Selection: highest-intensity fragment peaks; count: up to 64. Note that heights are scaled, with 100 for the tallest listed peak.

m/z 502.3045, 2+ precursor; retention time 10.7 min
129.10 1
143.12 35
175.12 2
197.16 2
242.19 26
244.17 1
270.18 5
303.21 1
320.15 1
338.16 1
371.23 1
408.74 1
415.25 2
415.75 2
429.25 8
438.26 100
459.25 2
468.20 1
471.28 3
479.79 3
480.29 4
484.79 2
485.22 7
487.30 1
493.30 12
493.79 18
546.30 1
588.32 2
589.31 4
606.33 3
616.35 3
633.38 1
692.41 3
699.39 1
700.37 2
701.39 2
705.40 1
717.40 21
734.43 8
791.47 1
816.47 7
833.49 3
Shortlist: {"(cam)-LVTSSRRK": 0.85}
Modifications: carbamidomethylation on the N-terminus | Molecular formula: C41H78N16O13 | Share of listed intensity explained: 50% | Cleavages seen: 5 of 7 | Observed mass: 1002.594 Da
Ions assigned:
129.10 1 y1-H2O
143.12 35 a1
175.12 2 ?
197.16 2 ?
242.19 26 a2
244.17 1 ?
270.18 5 b2
303.21 1 y2
320.15 1 ?
338.16 1 ?
371.23 1 b3
408.74 1 y7-NH3++
415.25 2 ?
415.75 2 ?
429.25 8 b7++
438.26 100 ?
459.25 2 ?
468.20 1 ?
471.28 3 ?
479.79 3 ?
480.29 4 ?
484.79 2 ?
485.22 7 ?
487.30 1 ?
493.30 12 precursor-H2O++
493.79 18 precursor-NH3++
546.30 1 ?
588.32 2 ?
589.31 4 ?
606.33 3 ?
616.35 3 y5-NH3
633.38 1 y5
692.41 3 ?
699.39 1 ?
700.37 2 ?
701.39 2 b6
705.40 1 ?
717.40 21 y6-NH3
734.43 8 y6
791.47 1 ?
816.47 7 y7-NH3
833.49 3 y7

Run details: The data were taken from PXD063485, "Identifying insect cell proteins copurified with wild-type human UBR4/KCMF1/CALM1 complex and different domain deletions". organism=Trichoplusia ni. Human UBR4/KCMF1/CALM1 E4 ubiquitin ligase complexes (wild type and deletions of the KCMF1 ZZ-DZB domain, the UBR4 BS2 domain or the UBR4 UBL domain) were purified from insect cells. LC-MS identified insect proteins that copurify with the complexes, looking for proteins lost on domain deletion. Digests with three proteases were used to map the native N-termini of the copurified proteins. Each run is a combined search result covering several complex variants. Recorded for this sample: strain: High Five cells; material: purified recombinant human UBR4/KCMF1/CALM1 complex with copurified insect proteins; extract: HisTrap affinity and size-exclusion purification. The digestion used trypsin. Mass spectrometer: Orbitrap Exploris 480. Fragmentation method: HCD.